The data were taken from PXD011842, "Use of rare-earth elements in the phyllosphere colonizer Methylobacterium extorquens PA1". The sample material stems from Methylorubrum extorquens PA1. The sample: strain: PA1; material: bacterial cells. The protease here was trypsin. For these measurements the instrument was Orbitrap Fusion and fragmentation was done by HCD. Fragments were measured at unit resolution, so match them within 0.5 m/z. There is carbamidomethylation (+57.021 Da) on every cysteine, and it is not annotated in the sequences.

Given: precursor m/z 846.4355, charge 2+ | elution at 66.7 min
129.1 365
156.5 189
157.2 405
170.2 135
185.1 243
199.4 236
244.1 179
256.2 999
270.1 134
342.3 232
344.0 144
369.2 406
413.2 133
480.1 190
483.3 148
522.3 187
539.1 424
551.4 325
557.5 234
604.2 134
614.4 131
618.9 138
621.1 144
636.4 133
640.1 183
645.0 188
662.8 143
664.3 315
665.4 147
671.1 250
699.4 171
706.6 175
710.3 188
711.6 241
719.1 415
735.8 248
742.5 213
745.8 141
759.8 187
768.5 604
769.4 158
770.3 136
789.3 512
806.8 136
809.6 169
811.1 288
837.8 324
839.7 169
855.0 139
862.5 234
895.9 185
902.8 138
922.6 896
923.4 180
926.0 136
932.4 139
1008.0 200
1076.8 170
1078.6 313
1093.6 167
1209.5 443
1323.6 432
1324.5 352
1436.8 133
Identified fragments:
| m/z | ion |
|---|---|
| 922.6 | y9 |
| 1078.6 | y11 |
| 1209.5 | y12 |
| 1323.6 | y13 |
| 1436.8 | y14 |
| 719.1 | y14^2 |
| 768.5 | y15^2 |
| 157.2 | b1 |
| 256.2 | b2 |
| 369.2 | b3 |
| 483.3 | b4 |
| 614.4 | b5 |
| 129.1 | a1 |
| 742.5 | a7 |
| 837.8 | p-H2O^2 |
| 923.4 | y9+i |
| 1324.5 | y13+i |
Peptide call: [+43.0058]-IVINMGVGESTADSKK, probability 40%
Measured neutral mass: 1690.856 Da